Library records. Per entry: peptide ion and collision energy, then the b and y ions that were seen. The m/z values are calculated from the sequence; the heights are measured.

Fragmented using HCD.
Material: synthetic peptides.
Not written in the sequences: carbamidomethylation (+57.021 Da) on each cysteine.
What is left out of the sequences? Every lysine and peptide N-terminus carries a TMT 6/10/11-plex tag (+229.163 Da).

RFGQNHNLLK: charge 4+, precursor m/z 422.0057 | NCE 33
1) 832.463 : 60 b5
2) 716.487 : 30 y4
3) 602.444 : 130 y3
4) 598.828 : 50 b8++
5) 542.286 : 509 b7++
6) 489.360 : 739 y2
7) 485.264 : 799 b6++
8) 416.735 : 380 b5++
9) 399.554 : 50 b8+++
10) 376.276 : 999 y1
11) 361.860 : 669 b7+++
12) 359.714 : 20 b4++
13) 323.845 : 140 b6+++

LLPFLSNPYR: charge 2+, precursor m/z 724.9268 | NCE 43
1) 1106.599 : 100 y9
2) 1014.619 : 40 b7
3) 993.515 : 340 y8
4) 900.576 : 30 b6
5) 896.462 : 40 y7
6) 813.544 : 50 b5
7) 749.394 : 50 y6
8) 700.460 : 180 b4
9) 636.310 : 60 y5
10) 553.391 : 20 b3
11) 549.278 : 40 y4
12) 497.261 : 10 y8++
13) 456.338 : 539 b2
14) 435.235 : 190 y3
15) 375.201 : 40 y6++
16) 343.254 : 999 b1
17) 338.182 : 20 y2
18) 175.119 : 260 y1

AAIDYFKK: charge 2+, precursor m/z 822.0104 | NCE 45
1) 1271.776 : 20 y6
2) 1158.692 : 70 y5
3) 1043.665 : 140 y4
4) 910.487 : 70 b6
5) 880.602 : 100 y3
6) 763.419 : 190 b5
7) 733.534 : 170 y2
8) 600.355 : 999 b4
9) 522.336 : 40 y4++
10) 485.328 : 170 b3
11) 376.276 : 410 y1
12) 372.244 : 749 b2
13) 301.207 : 779 b1

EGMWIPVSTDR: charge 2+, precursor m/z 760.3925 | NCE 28
1) 1345.666 : 240 b10
2) 1161.572 : 470 y10
3) 1104.551 : 70 y9
4) 1042.559 : 130 b7
5) 973.510 : 220 y8
6) 846.438 : 999 b5
7) 787.431 : 170 y7
8) 733.354 : 949 b4
9) 674.347 : 659 y6
10) 547.275 : 589 b3
11) 478.226 : 70 y4
12) 416.234 : 220 b2
13) 391.194 : 40 y3
14) 359.213 : 310 b1
15) 290.146 : 30 y2
16) 175.119 : 889 y1

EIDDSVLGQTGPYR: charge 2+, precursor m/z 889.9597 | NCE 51
1) 1077.569 : 40 y10
2) 1001.535 : 20 b7
3) 891.468 : 10 y8
4) 888.451 : 110 b6
5) 789.383 : 450 b5
6) 778.384 : 20 y7
7) 721.363 : 20 y6
8) 702.351 : 999 b4
9) 593.304 : 40 y5
10) 587.324 : 370 b3
11) 492.257 : 150 y4
12) 472.297 : 200 b2
13) 435.235 : 70 y3
14) 359.213 : 969 b1
15) 338.182 : 30 y2
16) 175.119 : 609 y1

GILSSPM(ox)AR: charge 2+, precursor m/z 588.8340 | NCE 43
1) 687.424 : 559 b5
2) 664.308 : 10 y6
3) 600.392 : 509 b4
4) 513.360 : 509 b3
5) 490.244 : 10 y4
6) 400.276 : 759 b2
7) 287.192 : 599 b1
8) 246.156 : 380 y2
9) 175.119 : 999 y1

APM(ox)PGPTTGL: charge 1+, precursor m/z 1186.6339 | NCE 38
1) 886.434 : 20 y9
2) 796.422 : 20 b6
3) 699.370 : 30 b5
4) 642.346 : 999 y7
5) 545.293 : 280 y6
6) 488.271 : 340 y5
7) 398.260 : 310 b2
8) 391.219 : 20 y4
9) 301.207 : 839 b1
10) 290.171 : 90 y3
11) 189.123 : 20 y2

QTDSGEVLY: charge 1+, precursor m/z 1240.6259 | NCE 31
1) 1059.552 : 440 b8
2) 946.468 : 689 b7
3) 847.399 : 999 b6
4) 718.357 : 130 b5
5) 661.335 : 140 b4
6) 574.303 : 539 b3
7) 459.276 : 110 b2
8) 358.229 : 220 b1

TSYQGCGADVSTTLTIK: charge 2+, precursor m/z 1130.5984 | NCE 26
1) 1551.825 : 100 y13
2) 1334.773 : 90 y11
3) 1268.578 : 160 b10
4) 1206.714 : 130 y9
5) 1169.509 : 410 b9
6) 1091.687 : 410 y8
7) 1054.483 : 110 b8
8) 992.619 : 240 y7
9) 983.445 : 80 b7
10) 926.424 : 160 b6
11) 905.587 : 120 y6
12) 804.539 : 110 y5
13) 766.393 : 80 b5
14) 709.372 : 350 b4
15) 703.492 : 80 y4
16) 590.407 : 450 y3
17) 581.313 : 230 b3
18) 489.360 : 330 y2
19) 418.250 : 120 b2
20) 376.276 : 999 y1
21) 331.218 : 190 b1

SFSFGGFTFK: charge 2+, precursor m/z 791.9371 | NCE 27
1) 1266.672 : 360 y9
2) 1207.599 : 280 b9
3) 1119.604 : 480 y8
4) 1060.530 : 320 b8
5) 1032.572 : 400 y7
6) 959.482 : 380 b7
7) 885.503 : 969 y6
8) 828.482 : 430 y5
9) 812.414 : 290 b6
10) 771.460 : 250 y4
11) 755.393 : 300 b5
12) 698.371 : 559 b4
13) 624.392 : 470 y3
14) 551.303 : 699 b3
15) 523.344 : 470 y2
16) 464.271 : 589 b2
17) 376.276 : 999 y1
18) 317.202 : 609 b1

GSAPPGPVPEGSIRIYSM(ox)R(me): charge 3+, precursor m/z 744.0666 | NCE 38
1) 1118.604 : 50 b10
2) 1021.533 : 30 b18++
3) 989.562 : 40 b9
4) 948.015 : 40 b17++
5) 928.988 : 10 y17++
6) 904.499 : 20 b16++
7) 892.509 : 190 b8
8) 844.943 : 20 y15++
9) 796.417 : 20 y14++
10) 793.441 : 20 b7
11) 767.906 : 20 y13++
12) 766.425 : 50 b14++
13) 696.388 : 769 b6
14) 669.845 : 40 y11++
15) 639.366 : 10 b5
16) 586.265 : 10 y4
17) 556.798 : 100 y9++
18) 542.314 : 140 b4
19) 445.261 : 999 b3
20) 374.224 : 330 b2
21) 287.192 : 110 b1
22) 189.135 : 330 y1

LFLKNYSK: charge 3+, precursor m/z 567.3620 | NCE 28
1) 740.414 : 230 y4
2) 679.416 : 999 y7++
3) 662.905 : 200 b7++
4) 626.371 : 190 y3
5) 619.389 : 559 b6++
6) 605.882 : 579 y6++
7) 603.407 : 210 b3
8) 549.340 : 410 y5++
9) 537.857 : 440 b5++
10) 490.323 : 200 b2
11) 480.836 : 470 b4++
12) 463.308 : 330 y2
13) 376.276 : 320 y1
14) 343.254 : 549 b1

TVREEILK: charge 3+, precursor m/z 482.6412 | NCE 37
1) 1070.641 : 40 b7
2) 957.557 : 60 b6
3) 860.529 : 120 y5
4) 844.473 : 70 b5
5) 731.486 : 110 y4
6) 602.444 : 420 y3
7) 558.353 : 70 y7++
8) 535.824 : 110 b7++
9) 508.819 : 30 y6++
10) 489.360 : 999 y2
11) 479.282 : 110 b6++
12) 430.286 : 220 b2
13) 422.740 : 549 b5++
14) 376.276 : 799 y1
15) 358.219 : 110 b4++
16) 331.218 : 140 b1
17) 293.697 : 210 b3++
18) 245.184 : 20 y2++